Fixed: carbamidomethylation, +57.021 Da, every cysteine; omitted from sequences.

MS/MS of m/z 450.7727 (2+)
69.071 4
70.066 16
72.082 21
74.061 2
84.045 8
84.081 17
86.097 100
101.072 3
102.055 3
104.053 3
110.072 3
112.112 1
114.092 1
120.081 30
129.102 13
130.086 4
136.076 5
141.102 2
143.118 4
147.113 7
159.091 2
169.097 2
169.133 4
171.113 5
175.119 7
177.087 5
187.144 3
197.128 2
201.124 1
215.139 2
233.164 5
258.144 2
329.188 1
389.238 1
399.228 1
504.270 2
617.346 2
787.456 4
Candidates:
#1 IGLLDLEK 98%
PTMs: none; Formula: C41H73N9O13; Precursor mass error: -2.1 ppm; Cleavages seen: 6 of 7; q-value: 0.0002
Matched peaks: y1 (147.113), y3 (389.238), y4 (504.270), y5 (617.346), y7 (787.456), b2 (171.113), y1-18 (129.102), y1-17 (130.086), y2-18 (258.144), a2 (143.118), imm. E-18 (84.045), imm. K-17 (84.081), imm. L/I (86.097), imm. E (102.055)

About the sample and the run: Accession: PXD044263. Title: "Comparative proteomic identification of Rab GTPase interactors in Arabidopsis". Biological source: Arabidopsis thaliana. Experimental condition: strain: Col-0; material: roots; treatment: naphthyl acetic acid; dose: 5 µM; time: 3 days after treatment (17 days growth); medium: 0.3x Murashige and Skoog, 1% sucrose, liquid; extract: anti-GFP co-immunoprecipitation of crosslinked microsomes. Digested with trypsin. Spectrometer: Q Exactive.